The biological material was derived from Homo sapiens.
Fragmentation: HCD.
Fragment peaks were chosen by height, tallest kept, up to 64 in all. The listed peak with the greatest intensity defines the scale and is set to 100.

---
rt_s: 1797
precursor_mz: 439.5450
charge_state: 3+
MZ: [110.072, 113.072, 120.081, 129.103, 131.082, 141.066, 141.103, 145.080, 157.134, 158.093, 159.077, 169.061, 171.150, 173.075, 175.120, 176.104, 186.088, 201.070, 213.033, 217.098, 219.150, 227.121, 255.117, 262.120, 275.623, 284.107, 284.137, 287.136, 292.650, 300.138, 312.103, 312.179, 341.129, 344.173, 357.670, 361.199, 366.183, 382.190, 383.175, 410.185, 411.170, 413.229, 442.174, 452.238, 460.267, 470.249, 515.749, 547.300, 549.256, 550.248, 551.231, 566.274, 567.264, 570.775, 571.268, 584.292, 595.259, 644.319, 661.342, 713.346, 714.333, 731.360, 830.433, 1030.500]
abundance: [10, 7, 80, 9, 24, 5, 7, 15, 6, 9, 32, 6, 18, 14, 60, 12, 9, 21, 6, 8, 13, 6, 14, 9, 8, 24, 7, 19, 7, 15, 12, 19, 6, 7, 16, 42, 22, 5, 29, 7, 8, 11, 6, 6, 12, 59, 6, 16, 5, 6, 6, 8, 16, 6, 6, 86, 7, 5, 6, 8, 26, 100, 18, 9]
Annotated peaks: y6 at 731.360 | y5 at 584.292 | immonium F at 120.081 | y1 at 175.120 | y4 at 470.249 | internal GT at 159.077 | y6-17 at 714.333 | internal GT-28 at 131.082 | y6^2 at 366.183 | y2 at 312.179 | y7 at 830.433 | y6-17^2 at 357.670 | y5-17 at 567.264 | y3 at 413.229 | immonium H at 110.072 | internal FN at 262.120 | y1-17 at 158.093 | y6-18 at 713.346 | y5^2 at 292.650 | y5-17^2 at 284.137 | y4-18 at 452.238 | internal GT-18 at 141.066
Candidate: (+42.01)-GQC(+57.02)VVFNGTHR (99%)
Mods: acetylation on the N-terminus and carbamidomethylation on C3
Formula: C55H85N19O17S
Calculated monoisotopic mass: 1315.6092 Da
Intensity explained: 58%
Protein match: P2X purinoceptor 6 (P2RX6, O15547)
Position in protein: 159-169
Organism: Homo sapiens
Order not fixed by the main ion series: G1-V4